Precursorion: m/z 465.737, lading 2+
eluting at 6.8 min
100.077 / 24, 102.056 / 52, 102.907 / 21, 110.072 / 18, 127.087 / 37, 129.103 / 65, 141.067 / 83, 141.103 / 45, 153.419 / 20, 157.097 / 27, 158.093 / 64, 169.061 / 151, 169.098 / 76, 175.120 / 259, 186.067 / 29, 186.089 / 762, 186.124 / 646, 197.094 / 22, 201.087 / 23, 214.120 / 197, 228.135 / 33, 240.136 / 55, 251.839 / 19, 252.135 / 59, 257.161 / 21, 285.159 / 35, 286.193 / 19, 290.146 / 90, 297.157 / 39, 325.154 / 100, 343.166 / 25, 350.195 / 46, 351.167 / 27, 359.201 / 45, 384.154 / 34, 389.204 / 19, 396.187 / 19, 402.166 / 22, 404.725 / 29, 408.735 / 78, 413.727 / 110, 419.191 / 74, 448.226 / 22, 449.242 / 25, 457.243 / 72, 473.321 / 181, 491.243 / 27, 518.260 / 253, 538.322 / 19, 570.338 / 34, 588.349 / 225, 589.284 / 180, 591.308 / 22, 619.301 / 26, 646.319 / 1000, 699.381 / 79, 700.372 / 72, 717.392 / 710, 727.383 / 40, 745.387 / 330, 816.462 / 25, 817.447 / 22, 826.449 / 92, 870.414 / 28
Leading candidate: ANVGAVEDR
Reliability: 0.99
Formula: C37H63N13O15 | Matched intensity: 60% | Backbone bonds with an ion: 6 of 8 | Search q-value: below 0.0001 | Taxon: Acididesulfobacillus acetoxydans | Precursor neutral mass: 929.459 Da
Peak assignments: 175.120 is y(1) +R, 290.146 is y(2) +D, 419.191 is y(3) +E, 518.260 is y(4) +V, 646.319 is y(6) +GA, 745.387 is y(7) +V, 186.089 is b(2) +AN, 285.159 is b(3) +V, 402.166 is y(3)-NH3, 727.383 is y(7)-H2O, 169.061 is b(2)-NH3, 325.154 is b(4)-NH3, 396.187 is b(5)-NH3, 158.093 is a(2), 257.161 is a(3), 129.103 is int VG-CO, 157.097 is int VG, 186.124 is int NV-CO, 214.120 is int NV, 228.135 is int VGA, 102.056 is E immonium

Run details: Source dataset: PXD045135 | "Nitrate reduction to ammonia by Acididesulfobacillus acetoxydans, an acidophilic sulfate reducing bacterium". The analysed material came from Acididesulfobacillus acetoxydans. Conditions of this sample: strain: DSM 29876; material: cells; medium: anoxic basal medium with glycerol and yeast extract; time: mid-exponential phase; treatment: nitrate as electron acceptor (20 mM nitrate). Digest: trypsin. The instrument was Orbitrap Exploris 480, and the fragmentation method was HCD.